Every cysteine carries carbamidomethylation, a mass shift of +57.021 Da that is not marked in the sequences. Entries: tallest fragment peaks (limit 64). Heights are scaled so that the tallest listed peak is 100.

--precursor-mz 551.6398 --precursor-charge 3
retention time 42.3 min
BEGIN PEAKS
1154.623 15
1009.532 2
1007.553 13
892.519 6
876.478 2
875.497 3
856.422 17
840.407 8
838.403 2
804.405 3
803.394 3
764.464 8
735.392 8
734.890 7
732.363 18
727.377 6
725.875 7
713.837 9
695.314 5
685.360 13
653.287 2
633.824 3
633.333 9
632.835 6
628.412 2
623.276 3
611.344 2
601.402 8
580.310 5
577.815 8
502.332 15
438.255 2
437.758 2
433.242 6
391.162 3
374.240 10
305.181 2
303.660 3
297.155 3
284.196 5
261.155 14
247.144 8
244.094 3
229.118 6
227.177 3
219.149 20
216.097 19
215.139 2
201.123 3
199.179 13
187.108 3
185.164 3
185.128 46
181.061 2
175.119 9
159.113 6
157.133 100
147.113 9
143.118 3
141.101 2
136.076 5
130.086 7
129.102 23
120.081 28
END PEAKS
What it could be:
1) AIVSQFDQYVKLNK | 99%
Calculated mass: 1651.8934 Da; Precursor error: +2.5 ppm; Intensity explained: 68%; Bonds covered: 11 of 13; Precursor neutral mass: 1651.898 Da
Identified fragments:
ion	m/z
y(1) +K	147.113
y(2) +N	261.155
y(3) +L	374.240
y(4) +K	502.332
y(5) +V	601.402
y(6) +Y	764.464
y(7) +Q	892.519
y(8) +D	1007.553
y(9) +F	1154.623
y(9)^2+	577.815
y(11)^2+ +SQ	685.360
y(12)^2+ +V	734.890
b(2) +AI	185.128
b(3) +V	284.196
y(1)-H2O	129.102
y(1)-NH3	130.086
y(7)-NH3	875.497
y(7)-NH3^2+	438.255
y(10)-H2O^2+	632.835
y(10)-NH3^2+	633.333
y(12)-H2O^2+	725.875
a(2)	157.133
internal VS-CO	159.113
internal VS	187.108
internal SQ	216.097
internal DQ	244.094
internal QFD	391.162
Imm-F	120.081
Imm-Y	136.076
y(12)^2+ 13C	735.392

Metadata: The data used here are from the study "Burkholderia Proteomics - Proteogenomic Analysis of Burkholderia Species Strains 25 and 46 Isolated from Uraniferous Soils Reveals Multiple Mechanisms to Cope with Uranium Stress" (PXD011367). Source organism: Burkholderia sp. H5.7(2011). Recorded for this sample: strain: SRS-46; genome: SAMN08567954; material: cells; treatment: uranyl nitrate; dose: 1000 µM uranium; time: 1 day; medium: 4 M medium with 0.04% yeast extract. Protein digestion was performed with trypsin. Source instrument: Q Exactive.